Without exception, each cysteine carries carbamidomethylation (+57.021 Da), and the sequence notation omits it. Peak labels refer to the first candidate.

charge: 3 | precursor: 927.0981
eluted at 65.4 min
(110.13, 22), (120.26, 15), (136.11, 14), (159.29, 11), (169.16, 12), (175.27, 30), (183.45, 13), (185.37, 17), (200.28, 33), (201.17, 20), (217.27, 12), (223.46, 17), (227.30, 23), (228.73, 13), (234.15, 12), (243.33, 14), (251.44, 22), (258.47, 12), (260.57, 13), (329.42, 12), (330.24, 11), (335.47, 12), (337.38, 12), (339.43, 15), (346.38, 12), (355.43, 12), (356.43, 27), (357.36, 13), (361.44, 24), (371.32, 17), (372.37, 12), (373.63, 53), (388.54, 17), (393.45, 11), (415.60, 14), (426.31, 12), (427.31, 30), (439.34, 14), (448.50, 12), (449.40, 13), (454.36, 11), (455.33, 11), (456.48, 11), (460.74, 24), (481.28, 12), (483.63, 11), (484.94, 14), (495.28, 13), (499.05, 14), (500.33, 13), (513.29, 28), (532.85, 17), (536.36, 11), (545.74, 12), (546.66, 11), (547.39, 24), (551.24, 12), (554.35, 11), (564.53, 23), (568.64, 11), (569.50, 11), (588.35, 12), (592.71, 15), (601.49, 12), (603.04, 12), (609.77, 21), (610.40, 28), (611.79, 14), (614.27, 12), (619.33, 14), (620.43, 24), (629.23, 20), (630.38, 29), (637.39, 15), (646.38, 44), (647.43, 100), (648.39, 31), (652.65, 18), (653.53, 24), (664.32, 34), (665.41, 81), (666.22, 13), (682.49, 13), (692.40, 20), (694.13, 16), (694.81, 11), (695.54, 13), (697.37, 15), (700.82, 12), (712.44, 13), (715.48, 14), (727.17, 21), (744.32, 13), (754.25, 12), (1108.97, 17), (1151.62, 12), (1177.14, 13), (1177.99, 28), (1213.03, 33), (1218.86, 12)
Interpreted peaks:
ion	m/z
y1 +R	175.27
y3 +AD	361.44
y5 +SV	547.39
b3 +NLQ	356.43
b4 +A	427.31
b5 +H	564.53
a2	200.28
immonium H	110.13
immonium F	120.26
immonium Y	136.11
Plausible peptides:
- NLQAHYEDFLQDSHDSALFSVADR picked at isotope +1, more likely than not

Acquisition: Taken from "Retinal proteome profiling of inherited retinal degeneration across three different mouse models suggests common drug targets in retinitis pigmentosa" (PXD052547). The origin of the sample is Mus musculus. The sample: material: retina; genotype: RhoP23H/WT heterozygous; health: retinitis pigmentosa model (autosomal dominant). Peptides were produced with trypsin as the protease. Instrument: Orbitrap Fusion Lumos (fragmentation by HCD). Fragments were measured at unit resolution, so match them within 0.5 m/z.